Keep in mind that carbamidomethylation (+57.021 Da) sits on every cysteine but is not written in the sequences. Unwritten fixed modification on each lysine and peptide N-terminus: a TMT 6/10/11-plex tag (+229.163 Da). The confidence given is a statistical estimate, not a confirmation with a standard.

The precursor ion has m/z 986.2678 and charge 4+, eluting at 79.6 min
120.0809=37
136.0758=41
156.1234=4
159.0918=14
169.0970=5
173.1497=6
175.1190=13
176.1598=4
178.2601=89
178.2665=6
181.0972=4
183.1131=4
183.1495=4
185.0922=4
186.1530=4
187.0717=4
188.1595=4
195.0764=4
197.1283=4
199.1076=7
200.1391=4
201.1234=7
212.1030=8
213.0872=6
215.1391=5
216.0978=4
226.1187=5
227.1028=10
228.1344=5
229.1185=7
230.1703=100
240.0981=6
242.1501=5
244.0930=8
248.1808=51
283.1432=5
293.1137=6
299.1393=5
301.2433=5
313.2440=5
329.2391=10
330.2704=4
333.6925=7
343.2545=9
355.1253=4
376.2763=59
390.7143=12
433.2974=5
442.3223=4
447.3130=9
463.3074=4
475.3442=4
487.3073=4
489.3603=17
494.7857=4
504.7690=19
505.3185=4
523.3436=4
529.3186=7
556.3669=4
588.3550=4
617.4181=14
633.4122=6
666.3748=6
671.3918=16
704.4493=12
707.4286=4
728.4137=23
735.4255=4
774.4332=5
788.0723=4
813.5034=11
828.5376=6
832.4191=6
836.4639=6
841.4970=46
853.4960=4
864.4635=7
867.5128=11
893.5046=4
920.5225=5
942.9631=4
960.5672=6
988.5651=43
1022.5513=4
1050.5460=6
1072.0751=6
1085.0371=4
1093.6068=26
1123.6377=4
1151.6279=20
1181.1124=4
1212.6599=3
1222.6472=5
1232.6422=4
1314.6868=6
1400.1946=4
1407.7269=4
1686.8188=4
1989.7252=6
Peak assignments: y1 +K = 376.2763; y2 +I = 489.3603; y3 +Q = 617.4181; y4 +S = 704.4493; y5 +Y = 867.5128; y7 +PE = 1093.6068; y8 +E = 1222.6472; y13²⁺ = 1072.0751; b1 +V = 329.2391; b2 +I = 442.3223; b3 +N = 556.3669; b4 +D = 671.3918; b5 +G = 728.4137; b6 +L = 841.4970; b7 +F = 988.5651; b8 +Y = 1151.6279; b9 +Y = 1314.6868; b12 +EQD = 1686.8188; a1 = 301.2433; a6 = 813.5034; a7 = 960.5672; a8 = 1123.6377; TEK internal = 588.3550; TEKF internal = 735.4255; WTEK internal = 774.4332; immonium F = 120.0809; immonium Y = 136.0758; immonium W = 159.0918; whole tag = 230.1703
Top candidate: VINDGLFYYEQDLWTEKFEPEYSQIK (prob. 99%)
Molecular formula: C177[13C]12H276N35[15N]3O53
Precursor mass error: +0.9 ppm
Matched intensity: 52%
Cleavages seen: 18 of 25
Measured neutral mass: 3941.042 Da

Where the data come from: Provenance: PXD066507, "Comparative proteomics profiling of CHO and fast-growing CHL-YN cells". Organism(s): Cricetulus griseus. Sample conditions: tmt channels: CHO-K1-IgG cells, CHL-YN-IgG cells, lung tissue (triplicates); fraction: 12. The enzyme used for digestion was trypsin. Data were collected with HCD fragmentation on Orbitrap Fusion Lumos.